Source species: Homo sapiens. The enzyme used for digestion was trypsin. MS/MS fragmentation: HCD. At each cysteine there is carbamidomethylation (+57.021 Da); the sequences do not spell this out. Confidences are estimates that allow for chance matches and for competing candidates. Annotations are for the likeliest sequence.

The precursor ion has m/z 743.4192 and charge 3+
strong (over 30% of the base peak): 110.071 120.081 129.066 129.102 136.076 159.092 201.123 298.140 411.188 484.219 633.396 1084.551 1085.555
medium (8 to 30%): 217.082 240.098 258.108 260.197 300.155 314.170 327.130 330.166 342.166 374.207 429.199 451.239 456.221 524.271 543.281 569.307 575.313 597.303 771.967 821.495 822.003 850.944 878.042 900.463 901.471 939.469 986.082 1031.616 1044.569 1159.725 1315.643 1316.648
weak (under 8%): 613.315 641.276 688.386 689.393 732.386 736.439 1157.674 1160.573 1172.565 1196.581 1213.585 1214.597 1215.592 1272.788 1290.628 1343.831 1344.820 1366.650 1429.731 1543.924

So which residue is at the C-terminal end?
Lysine, symbol K.

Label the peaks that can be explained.
- y2 +LK, 260.197
- y5 +PYL, 633.396
- y9, 1031.616
- y10 +K, 1159.725
- y11 +L, 1272.788
- y12 +A, 1343.831
- y13^2+ +Q, 736.439
- y14^2+ +A, 771.967
- y15^2+ +V, 821.495
- y16^2+ +L, 878.042
- y18^2+ +SE, 986.082
- b2 +EQ, 258.108
- y1-H2O, 129.102
- b2-H2O, 240.098
- b3-H2O, 327.130
- int ADL, 300.155
- int SEL, 330.166
- int PYL, 374.207
- immonium Y, 136.076
- y15^2+ M+1, 822.003

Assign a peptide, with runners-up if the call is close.
EQSELVAQALKADLVPYLLK, probability 99%

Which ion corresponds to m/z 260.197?
Ion y2 is the peak at m/z 260.197: the last 2 residues (LK), charge 1+.

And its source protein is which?
DnaJ homolog subfamily C member 13 (DNAJC13, O75165), residues 2120 to 2139.

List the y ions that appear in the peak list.
y2, y5, y9, y10, y11, y12, y13, y14, y15, y16 and y18.